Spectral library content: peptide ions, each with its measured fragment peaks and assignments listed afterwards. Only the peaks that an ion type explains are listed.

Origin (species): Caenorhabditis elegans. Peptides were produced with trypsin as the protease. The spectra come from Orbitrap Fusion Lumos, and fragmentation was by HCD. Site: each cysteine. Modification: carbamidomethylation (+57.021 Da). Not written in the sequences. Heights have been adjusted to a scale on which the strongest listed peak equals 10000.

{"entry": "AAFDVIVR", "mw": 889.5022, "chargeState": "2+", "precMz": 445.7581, "mass": [115.086,120.081,143.081,158.092,175.119,185.165,213.159,235.108,257.162,263.103,274.188,328.188,334.141,362.172,370.246,387.273,405.179,436.751,486.342,601.370,748.439,819.477], "i": [1758,5664,1483,354,2634,319,458,1331,638,1941,1229,361,405,990,402,3354,446,335,7646,10000,7896,1332], "ann": ["a2","immonium F","b2","y1-NH3","y1","int(VI-CO)","int(VI)","int(FD-CO)","y2-NH3","int(FD)","y2","int(DVI)","int(AFD)","int(FDV)","y3-NH3","y3","b4","precursor-H2O^2","y4","y5","y6","y7"]}
How sure: near certain

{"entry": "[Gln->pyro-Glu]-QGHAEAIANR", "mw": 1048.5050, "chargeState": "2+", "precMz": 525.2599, "mass": [278.127,306.122,349.166,360.203,377.159,473.289,506.205,516.257,544.324,577.241,673.367,744.407], "i": [3256,10000,2814,4116,2506,3678,6427,2732,6482,3162,6820,8533], "ann": ["a3","b3","a4","y3","b4","y4","b5","precursor-H2O^2","y5","b6","y6","y7"]}
How sure: near certain

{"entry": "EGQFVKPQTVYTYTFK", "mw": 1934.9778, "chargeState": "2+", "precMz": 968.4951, "mass": [120.081,129.102,136.076,147.113,169.062,186.088,226.119,228.171,265.120,276.137,294.182,297.121,309.157,315.131,327.168,333.159,395.232,426.238,434.206,444.191,462.201,533.277,543.260,558.295,561.273,589.300,624.327,659.344,672.343,688.369,688.873,690.355,822.408,921.478,959.995,1022.527,1114.588,1150.578,1229.623,1230.632,1247.635,1277.664,1375.733,1376.736], "i": [816,2710,1499,1899,586,1198,1368,885,1053,601,2771,6138,1096,7383,1438,839,1958,1174,1881,2194,4407,1047,796,1758,1853,1144,588,1863,1216,790,1187,941,2375,583,1348,1151,1230,590,1182,1549,10000,584,3396,3792], "ann": ["immonium F","y1-H2O","immonium Y","y1","b2-H2O","int(GQ)","int(PQ)","int(VK)","int(YT)","int(QF)","y2","b3-H2O","int(PQT-H2O)","b3","int(PQT)","int(GQF)","y3","int(PQTV)","a4","b4-H2O","b4","a5","b5-H2O","y4","b5","int(PQTVY)","y10^2","y5","b6-NH3","y11^2","y11^2+i","int(PQTVYT)","y6","y7","precursor-NH3^2","y8","b10","y9","y10-H2O","y10-H2O+i","y10","b11","y11","y11+i"]}
How sure: near certain

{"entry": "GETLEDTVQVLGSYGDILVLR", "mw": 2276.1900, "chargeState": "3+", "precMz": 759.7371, "mass": [136.076,145.061,159.076,171.115,175.119,187.072,187.143,215.139,228.134,229.118,270.109,288.120,288.204,329.182,336.122,387.272,444.212,459.208,500.358,613.443,707.916,728.317,728.468,746.321,785.491,827.383,845.390,948.553,955.430,973.446,1035.586,1054.507,1072.515,1074.591,1092.608,1205.690,1304.763,1414.793,1432.808], "i": [1158,363,285,327,756,835,391,341,417,333,849,959,771,351,391,1210,379,597,1477,2145,337,567,1240,561,5635,964,586,2686,668,687,2019,1078,1071,1094,10000,2627,1014,366,487], "ann": ["immonium Y","int(GS)","a2","int(LG)","y1","b2","int(TL-CO)","int(TL)","int(VQ)","int(DI)","b3-H2O","b3","y2","int(TVQ)","int(YGD)","y3","int(DTVQ)","int(TLED)","y4","y5","y13-H2O^2","b7-H2O","y6","b7","y7","b8-H2O","b8","y8","b9-H2O","b9","y9","b10-H2O","b10","y10-H2O","y10","y11","y12","y13-H2O","y13"]}
How sure: near certain

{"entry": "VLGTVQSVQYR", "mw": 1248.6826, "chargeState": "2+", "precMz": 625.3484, "mass": [175.119,185.165,213.160,270.181,315.168,353.220,371.231,452.289,466.241,565.312,567.303,652.345,763.383,780.403,879.469,980.511,1019.525,1020.507,1037.540,1150.623], "i": [1124,4419,1842,644,433,1227,726,594,682,592,422,4257,878,6122,2779,1175,914,1034,10000,859], "ann": ["y1","a2","b2","b3","int(VQS)","b4-H2O","b4","b5-H2O","y3","y4","y10-NH3^2","y5","y6-NH3","y6","y7","y8","y9-H2O","y9-NH3","y9","y10"]}
How sure: near certain